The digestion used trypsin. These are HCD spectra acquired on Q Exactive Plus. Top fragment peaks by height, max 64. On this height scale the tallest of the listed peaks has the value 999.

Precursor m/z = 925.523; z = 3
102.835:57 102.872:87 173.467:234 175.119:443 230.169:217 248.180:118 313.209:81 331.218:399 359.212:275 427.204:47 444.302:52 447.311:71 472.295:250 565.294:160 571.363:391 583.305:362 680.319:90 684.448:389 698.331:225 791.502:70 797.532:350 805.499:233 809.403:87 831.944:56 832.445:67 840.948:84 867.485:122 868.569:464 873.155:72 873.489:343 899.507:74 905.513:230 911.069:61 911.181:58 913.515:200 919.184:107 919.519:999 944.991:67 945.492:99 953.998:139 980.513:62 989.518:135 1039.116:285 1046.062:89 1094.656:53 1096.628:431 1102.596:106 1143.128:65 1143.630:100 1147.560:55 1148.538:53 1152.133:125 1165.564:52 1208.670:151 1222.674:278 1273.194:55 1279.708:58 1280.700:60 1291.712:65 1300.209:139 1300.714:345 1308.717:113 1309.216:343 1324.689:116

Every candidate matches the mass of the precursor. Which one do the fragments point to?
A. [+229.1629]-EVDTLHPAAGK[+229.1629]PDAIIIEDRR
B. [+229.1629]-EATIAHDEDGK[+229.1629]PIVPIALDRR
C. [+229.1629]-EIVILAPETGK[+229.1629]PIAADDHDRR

Answer: C

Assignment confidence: 0.99
Annotated peaks: p-H2O^3 919.52, b6 868.57, y1 175.12, b17^2 1096.63, y2 331.22, b3 571.36, b4 684.45, y4 583.31, b5 797.53, b20^2 1300.71, b16^2 1039.12, b19^2 1222.67, b1 359.21, b2 472.30, b11^2 805.50, y5 698.33, intact tag 230.17, y4-H2O 565.29, y20^2 1208.67, y15^2 954.00, y16^2 989.52, y19^2 1152.13, y18^2 1102.60, y19-NH3^2 1143.63, y15-NH3^2 945.49, y5-H2O 680.32, y17^2 1046.06, y13^2 840.95, y2-H2O 313.21, y13-NH3^2 832.45, y15-H2O^2 944.99, y19-H2O^2 1143.13, b20-H2O^2 1291.71, y16-H2O^2 980.51, y13-H2O^2 831.94, y10-H2O 1147.56, y10-NH3 1148.54, b8 1094.66, a2 444.30, y10 1165.56